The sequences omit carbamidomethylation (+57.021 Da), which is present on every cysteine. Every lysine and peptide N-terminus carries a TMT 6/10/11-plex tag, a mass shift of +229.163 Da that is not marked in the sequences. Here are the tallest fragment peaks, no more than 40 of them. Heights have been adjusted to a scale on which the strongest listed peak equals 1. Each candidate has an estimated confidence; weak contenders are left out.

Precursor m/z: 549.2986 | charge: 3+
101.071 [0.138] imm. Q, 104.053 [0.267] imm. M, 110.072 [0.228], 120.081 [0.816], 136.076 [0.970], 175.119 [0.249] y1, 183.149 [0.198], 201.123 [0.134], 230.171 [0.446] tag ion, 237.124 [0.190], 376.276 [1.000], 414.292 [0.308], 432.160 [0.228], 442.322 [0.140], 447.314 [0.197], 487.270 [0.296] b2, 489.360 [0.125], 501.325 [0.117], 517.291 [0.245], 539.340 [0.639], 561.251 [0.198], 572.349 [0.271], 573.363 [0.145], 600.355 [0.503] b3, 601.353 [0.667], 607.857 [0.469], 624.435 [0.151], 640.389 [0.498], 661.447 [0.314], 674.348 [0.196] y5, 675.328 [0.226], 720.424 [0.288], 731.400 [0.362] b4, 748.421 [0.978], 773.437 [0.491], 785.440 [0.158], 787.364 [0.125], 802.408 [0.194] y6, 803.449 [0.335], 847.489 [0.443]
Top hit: EQIMLQIEQER
P(correct): 99%
Error: +1.9 ppm
Explained intensity: 19%
Bond coverage: 6 of 10
Source protein: MAP7 domain-containing protein 2 (Map7d2, D4A4L4)
Location: 558-568
Measured neutral mass: 1644.874 Da
Residues whose order the peaks leave open: E1-Q2, I7-E10

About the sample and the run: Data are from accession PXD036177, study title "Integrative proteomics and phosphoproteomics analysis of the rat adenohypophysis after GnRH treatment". Derived from Rattus norvegicus. Recorded for this sample: material: adenohypophysis; multiplexed conditions: negative control and GnRH (gonadorelin) treated. The peptides come from proteins digested with trypsin. Spectra were recorded on Q Exactive HF using HCD fragmentation.